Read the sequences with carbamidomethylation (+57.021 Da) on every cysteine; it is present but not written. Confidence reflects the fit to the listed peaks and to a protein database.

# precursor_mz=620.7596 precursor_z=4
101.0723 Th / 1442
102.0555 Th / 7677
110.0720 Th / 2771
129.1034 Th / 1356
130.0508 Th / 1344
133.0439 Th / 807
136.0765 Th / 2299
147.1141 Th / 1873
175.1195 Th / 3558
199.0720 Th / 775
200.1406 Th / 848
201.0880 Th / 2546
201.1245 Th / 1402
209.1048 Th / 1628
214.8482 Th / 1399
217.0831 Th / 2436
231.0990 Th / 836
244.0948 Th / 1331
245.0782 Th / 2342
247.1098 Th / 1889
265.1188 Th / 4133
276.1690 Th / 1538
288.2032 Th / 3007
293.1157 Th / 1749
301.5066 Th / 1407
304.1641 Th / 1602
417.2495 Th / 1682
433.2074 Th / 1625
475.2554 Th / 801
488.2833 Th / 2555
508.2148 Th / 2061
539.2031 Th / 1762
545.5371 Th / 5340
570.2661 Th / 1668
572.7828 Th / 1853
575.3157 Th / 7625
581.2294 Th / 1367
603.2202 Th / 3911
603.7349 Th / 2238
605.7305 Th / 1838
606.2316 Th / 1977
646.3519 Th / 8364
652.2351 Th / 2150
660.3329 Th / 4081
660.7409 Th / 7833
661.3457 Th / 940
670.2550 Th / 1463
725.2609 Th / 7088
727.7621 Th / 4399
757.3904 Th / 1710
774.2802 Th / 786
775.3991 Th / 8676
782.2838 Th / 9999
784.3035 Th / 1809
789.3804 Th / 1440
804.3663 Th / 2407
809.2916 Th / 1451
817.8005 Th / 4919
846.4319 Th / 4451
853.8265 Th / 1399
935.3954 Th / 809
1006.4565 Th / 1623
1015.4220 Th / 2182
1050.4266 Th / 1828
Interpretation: HAENEHDDEQDENAAEASAELR
Match probability: 99%
Chemical formula: C97H146N32O45
Theoretical neutral mass: 2479.0120 Da
Share of listed intensity explained: 59%
Bond coverage: 14 of 21
Species: Gallus gallus
Observed mass: 2479.009 Da
Peak assignments: 101.0723 is imm(Q) | 102.0555 is imm(E) | 110.0720 is imm(H) | 175.1195 is y1 | 201.0880 is internal AE | 209.1048 is b2 | 217.0831 is internal DE-CO | 244.0948 is internal EN | 245.0782 is internal DE | 288.2032 is y2 | 417.2495 is y3 | 488.2833 is y4 | 539.2031 is b9²⁺ | 545.5371 is b14³⁺ | 575.3157 is y5 | 581.2294 is b5 | 646.3519 is y6 | 660.7409 is b11²⁺ | 725.2609 is b12²⁺ | 757.3904 is y7-H2O | 775.3991 is y7 | 782.2838 is b13²⁺ | 809.2916 is b14-NH3²⁺ | 817.8005 is b14²⁺ | 846.4319 is y8

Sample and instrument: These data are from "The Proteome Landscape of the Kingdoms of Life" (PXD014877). Sample details: organism: Gallus gallus; fraction: high-pH fraction 7. Cleaved with trypsin. The instrument in this experiment was Q Exactive; ions were fragmented by HCD.